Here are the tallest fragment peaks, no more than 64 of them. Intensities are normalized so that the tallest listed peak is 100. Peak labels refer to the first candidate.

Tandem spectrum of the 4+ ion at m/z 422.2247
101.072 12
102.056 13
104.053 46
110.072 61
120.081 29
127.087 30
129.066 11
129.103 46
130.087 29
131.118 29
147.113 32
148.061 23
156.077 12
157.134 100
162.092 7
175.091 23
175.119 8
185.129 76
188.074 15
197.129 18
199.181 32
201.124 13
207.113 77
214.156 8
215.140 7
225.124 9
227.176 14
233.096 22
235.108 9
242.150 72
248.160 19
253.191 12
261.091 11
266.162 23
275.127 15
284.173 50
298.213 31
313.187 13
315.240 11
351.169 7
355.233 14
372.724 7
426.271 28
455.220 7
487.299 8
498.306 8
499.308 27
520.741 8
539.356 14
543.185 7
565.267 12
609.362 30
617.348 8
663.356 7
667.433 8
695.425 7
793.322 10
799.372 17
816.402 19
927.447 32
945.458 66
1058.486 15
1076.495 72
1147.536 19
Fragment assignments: y1 +K (147.113); y2 +H (284.173); y5 +EIH (663.356); y8 +M(+15.99)EH (1076.495); y9 +A (1147.536); b2 +AL (185.129); b3 +L (298.213); b4 +Q (426.271); b5 +L (539.356); y1-H2O (129.103); y1-NH3 (130.087); y2-H2O (266.162); y8-H2O (1058.486); y9-H2O²⁺ (565.267); a2 (157.134); internal QLA (313.187); internal LLQ (355.233); internal M(+15.99)EHE (543.185); immonium Q (101.072); immonium E (102.056); immonium M (104.053); immonium H (110.072)
Proposed sequence: ALLQLAM(+15.99)EHEIHHK [70%]; or ALLQLAMEH(+15.99)EIHHK [25%]
Observed mass: 1684.870 Da

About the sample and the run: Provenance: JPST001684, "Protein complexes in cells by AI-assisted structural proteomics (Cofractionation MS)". The material is from Bacillus subtilis subsp. subtilis str. 168. Conditions of this sample: strain: 168. The proteins had been digested by trypsin. Note that the instrument was Q Exactive.